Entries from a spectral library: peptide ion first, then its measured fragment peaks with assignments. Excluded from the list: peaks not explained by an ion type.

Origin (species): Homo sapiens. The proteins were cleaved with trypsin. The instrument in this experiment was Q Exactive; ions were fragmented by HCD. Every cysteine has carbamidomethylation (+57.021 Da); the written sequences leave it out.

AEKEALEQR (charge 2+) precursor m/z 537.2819
112.086 8 imm. R-NH3
157.133 5 AL-CO internal
158.092 14 y1-NH3
173.091 43 a2
175.118 52 y1
185.129 5 AL internal
201.086 25 b2
240.133 32 EK-H2O internal
258.143 7 EK internal
286.148 14 y2-NH3
303.177 48 y2
314.170 5 EAL internal
329.181 9 b3
415.191 6 y3-NH3
428.728 8 y7-NH3(2+)
432.219 17 y3
437.242 42 y7(2+)
440.212 9 b4-H2O
458.221 11 b4
492.753 5 y8-H2O(2+)
501.762 5 y8(2+)
528.271 8 precursor-H2O(2+)
529.260 12 b5
545.302 26 y4
616.338 80 y5
727.371 14 y6-H2O
745.382 100 y6
873.479 31 y7
Reliability: firm

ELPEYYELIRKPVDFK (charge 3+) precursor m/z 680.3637
120.080 27 imm. F
129.102 29 y1-H2O
130.086 13 y1-NH3
136.075 45 imm. Y
147.112 21 y1
169.133 6 PV-CO internal
197.128 20 PV internal
199.107 28 PE-CO internal
215.138 68 a2
225.122 8 b2-H2O
226.155 4 KP internal
227.102 30 PE internal
243.133 14 b2
265.117 8 EY-CO internal
293.112 8 EY internal
294.180 33 y2
299.138 7 YY-CO internal
312.155 6 PVD internal
327.132 3 YY internal
409.207 5 y3
599.656 100 y14(3+)
605.327 5 y5
674.361 31 precursor-H2O(3+)
674.694 42 precursor-NH3(3+)
704.399 10 y11(2+)
785.933 14 y12(2+)
786.432 16 y12(2+) M+1
850.448 15 y13(2+)
864.455 7 b14-H2O(2+)
873.462 4 b14(2+)
898.979 65 y14(2+)
Reliability: firm

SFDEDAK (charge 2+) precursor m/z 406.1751
120.080 54 imm. F
129.102 98 y1-H2O
130.086 35 y1-NH3
147.112 41 y1
200.138 10 y2-H2O
201.122 3 y2-NH3
207.112 100 a2
217.080 7 DE-CO internal
218.149 26 y2
235.107 15 b2
245.076 11 DE internal
333.175 7 y3
360.103 11 DED internal
362.660 5 y6(2+)
444.210 4 y4-H2O
462.218 7 y4
577.244 60 y5
724.309 7 y6
Reliability: firm

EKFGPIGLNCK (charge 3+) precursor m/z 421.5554
120.080 15 imm. F
129.102 63 y1-H2O
130.086 18 y1-NH3
133.043 10 imm. C(cam)
147.112 24 y1
240.133 7 b2-H2O
285.155 15 GLN internal
307.142 36 y2
352.690 12 y6(2+)
413.229 13 b8-NH3(2+)
534.268 16 y4
541.276 12 b5-H2O
559.288 100 b5
574.260 10 y5-NH3
591.290 98 y5
704.372 19 y6
Reliability: firm

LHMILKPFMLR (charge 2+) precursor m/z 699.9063
110.071 100 imm. H
175.119 47 y1
217.135 19 MI-CO internal
223.155 29 a2
226.155 16 KP internal
245.129 39 MI internal
251.150 100 b2
382.189 59 b3
663.361 34 y5
904.543 39 y7
1017.621 43 y8
1148.663 66 y9
Reliability: firm

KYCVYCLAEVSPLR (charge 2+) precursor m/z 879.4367
112.087 17 imm. R-NH3
133.043 24 imm. C(cam)
136.075 100 imm. Y
158.091 21 y1-NH3
175.118 95 y1
368.228 22 y3-NH3
385.256 16 y3
472.288 21 y4
571.361 21 y5
700.407 16 y6
771.438 32 y7
870.430 19 precursor-H2O(2+)
870.930 23 precursor-NH3(2+)
884.523 23 y8
1044.547 53 y9
1207.612 70 y10
1306.680 32 y11
1466.710 45 y12
1629.774 21 y13
Reliability: firm